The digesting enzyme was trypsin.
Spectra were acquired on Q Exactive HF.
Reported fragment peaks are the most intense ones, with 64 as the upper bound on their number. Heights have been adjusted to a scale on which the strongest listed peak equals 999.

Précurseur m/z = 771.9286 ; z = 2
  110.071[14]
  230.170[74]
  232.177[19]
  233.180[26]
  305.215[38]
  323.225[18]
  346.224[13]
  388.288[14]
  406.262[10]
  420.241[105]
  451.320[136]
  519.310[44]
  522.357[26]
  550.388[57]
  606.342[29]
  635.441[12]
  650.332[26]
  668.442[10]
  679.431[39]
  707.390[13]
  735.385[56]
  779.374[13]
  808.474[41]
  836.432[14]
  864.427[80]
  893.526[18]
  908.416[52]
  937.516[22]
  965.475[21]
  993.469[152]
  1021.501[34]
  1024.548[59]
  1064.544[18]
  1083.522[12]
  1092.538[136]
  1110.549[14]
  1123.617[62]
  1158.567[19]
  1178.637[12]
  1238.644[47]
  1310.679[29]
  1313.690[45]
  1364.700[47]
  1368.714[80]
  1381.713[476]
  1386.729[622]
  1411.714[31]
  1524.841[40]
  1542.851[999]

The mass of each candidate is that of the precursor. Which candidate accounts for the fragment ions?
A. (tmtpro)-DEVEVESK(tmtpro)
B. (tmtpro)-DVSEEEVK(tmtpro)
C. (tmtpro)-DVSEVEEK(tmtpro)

(B)

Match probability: 0.99
Labelled peaks: 451.320 (y1); 550.388 (y2); 679.431 (y3); 808.474 (y4); 937.516 (y5); 1024.548 (y6); 1123.617 (y7); 420.241 (b1); 519.310 (b2); 606.342 (b3); 735.385 (b4); 864.427 (b5); 993.469 (b6); 1092.538 (b7); 707.390 (a4); 836.432 (a5); 965.475 (a6); 1064.544 (a7); 1542.851 (precursor); 305.215 (intact tag)